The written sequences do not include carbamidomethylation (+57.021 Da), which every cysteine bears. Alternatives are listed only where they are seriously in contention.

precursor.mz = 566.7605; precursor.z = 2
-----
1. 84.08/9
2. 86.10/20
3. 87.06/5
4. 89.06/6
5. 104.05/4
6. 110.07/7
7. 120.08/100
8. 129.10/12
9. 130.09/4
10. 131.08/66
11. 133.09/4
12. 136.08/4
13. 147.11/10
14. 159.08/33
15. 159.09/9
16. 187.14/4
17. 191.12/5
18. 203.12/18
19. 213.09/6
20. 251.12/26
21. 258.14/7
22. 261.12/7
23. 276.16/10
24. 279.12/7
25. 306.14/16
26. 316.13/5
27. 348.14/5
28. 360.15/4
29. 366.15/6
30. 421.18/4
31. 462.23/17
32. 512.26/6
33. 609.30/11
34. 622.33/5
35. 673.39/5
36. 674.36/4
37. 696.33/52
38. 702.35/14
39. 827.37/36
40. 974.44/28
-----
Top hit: SAFMSFWEK
Posterior probability: 0.99
Molecular formula: C54H73N11O14S; Explained intensity: 79%; Bonds covered: 7 of 8; Precursor neutral mass: 1131.506 Da; Order not shown by the fragments: S1-A2
Matched peaks: [(84.08, "immonium K-NH3"), (104.05, "immonium M"), (120.08, "immonium F"), (129.10, "y1-H2O"), (130.09, "y1-NH3"), (131.08, "a2"), (147.11, "y1"), (159.08, "b2"), (159.09, "immonium W"), (251.12, "internal FM-CO"), (258.14, "y2-H2O"), (276.16, "y2"), (279.12, "internal FM"), (306.14, "b3"), (316.13, "internal WE"), (348.14, "internal FMS-H2O"), (366.15, "internal FMS"), (421.18, "internal SFW"), (462.23, "y3"), (609.30, "y4"), (696.33, "y5"), (827.37, "y6"), (974.44, "y7")]

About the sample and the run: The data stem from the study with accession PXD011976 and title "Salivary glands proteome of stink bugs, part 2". Origin (species): Nezara viridula. Recorded for this sample: material: salivary glands; sex and stage: mature female; extract: soluble protein extract, trypsin digest. Proteins were cut into peptides with trypsin. Acquisition was done on Q Exactive Plus.